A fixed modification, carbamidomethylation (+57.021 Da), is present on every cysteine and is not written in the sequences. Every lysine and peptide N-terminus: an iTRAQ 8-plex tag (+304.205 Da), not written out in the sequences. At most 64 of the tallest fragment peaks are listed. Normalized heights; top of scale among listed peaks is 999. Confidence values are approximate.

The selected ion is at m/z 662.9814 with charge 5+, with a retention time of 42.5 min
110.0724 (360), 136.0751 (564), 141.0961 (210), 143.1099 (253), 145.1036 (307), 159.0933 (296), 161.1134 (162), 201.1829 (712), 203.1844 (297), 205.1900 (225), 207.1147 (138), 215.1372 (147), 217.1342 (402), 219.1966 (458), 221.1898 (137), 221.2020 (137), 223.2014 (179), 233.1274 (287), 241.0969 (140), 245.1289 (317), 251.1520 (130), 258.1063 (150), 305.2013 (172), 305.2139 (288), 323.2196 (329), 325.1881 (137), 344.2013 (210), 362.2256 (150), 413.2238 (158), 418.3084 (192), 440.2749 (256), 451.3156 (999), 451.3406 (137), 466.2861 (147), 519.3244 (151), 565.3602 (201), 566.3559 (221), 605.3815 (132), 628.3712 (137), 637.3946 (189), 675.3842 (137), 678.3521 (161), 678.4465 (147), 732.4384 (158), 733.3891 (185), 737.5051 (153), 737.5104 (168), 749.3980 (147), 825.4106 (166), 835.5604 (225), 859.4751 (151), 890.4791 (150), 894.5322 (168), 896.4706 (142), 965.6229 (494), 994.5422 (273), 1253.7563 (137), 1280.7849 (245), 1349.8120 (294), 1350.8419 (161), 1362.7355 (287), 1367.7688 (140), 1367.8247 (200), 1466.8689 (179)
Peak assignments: imm. Y (136.0751); whole tag (305.2139); y1 (451.3156); y2 (565.3602); b5^2+ (605.3815); y3 (678.4465); b1 (737.5104); y5 (894.5322); b3 (965.6229); b6 (1280.7849); b7-18 (1349.8120); b7 (1367.8247); b8 (1466.8689)
Call: KVEPFASVLSFPYPFVSEINK
P(correct): 99%
Runners-up: none found
PTMs: only the fixed ones
Calculated mass: 3309.8781 Da
Precursor mass error: -2.3 ppm
Cleavages seen: 10 of 20
Source protein: Large ribosomal subunit protein uL1m (MRPL1, A0ABI7ZLU2)
Neutral mass: 3309.871 Da
Order not shown by the fragments: V2-E3, P4-F5, L9-V16, S17-E18

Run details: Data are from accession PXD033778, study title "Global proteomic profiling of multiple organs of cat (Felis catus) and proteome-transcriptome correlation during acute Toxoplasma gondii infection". The analysed material came from Felis catus. Recorded for this sample: time: 7 days post-infection. The enzyme used for digestion was trypsin. MS used: TripleTOF 5600.